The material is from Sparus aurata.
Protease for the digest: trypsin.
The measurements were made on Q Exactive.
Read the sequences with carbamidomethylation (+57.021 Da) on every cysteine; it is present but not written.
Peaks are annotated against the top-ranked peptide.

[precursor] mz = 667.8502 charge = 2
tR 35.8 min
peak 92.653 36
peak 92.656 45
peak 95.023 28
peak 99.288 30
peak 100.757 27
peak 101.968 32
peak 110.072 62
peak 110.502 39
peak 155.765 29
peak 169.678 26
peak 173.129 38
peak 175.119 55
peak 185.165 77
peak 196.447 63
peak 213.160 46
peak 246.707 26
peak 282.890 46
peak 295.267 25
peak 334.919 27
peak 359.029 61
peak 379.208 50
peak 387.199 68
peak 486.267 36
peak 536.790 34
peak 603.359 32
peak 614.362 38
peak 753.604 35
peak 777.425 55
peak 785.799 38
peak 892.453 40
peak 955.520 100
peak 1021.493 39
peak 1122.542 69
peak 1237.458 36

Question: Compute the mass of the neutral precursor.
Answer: M = (m/z − 1.00728) × 2 = 1333.686 Da.

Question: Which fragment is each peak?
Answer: 175.119 y1, 185.165 a2, 213.160 b2, 387.199 y3, 486.267 y4, 614.362 y5, 777.425 y6, 892.453 y7, 1021.493 y8, 1122.542 y9

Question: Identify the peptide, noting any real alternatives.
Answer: VITEDYKVPDR, very strong

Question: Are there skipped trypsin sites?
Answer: Cleavage was missed after K7, for a total of 1.

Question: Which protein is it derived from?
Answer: Far upstream element-binding protein 3-like (LOC115581238, A0A671TP45), residues 81 to 91.

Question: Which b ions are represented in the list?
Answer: b2.

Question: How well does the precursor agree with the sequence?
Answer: The mass error is -1.4 ppm, as the calculated m/z is 667.8512.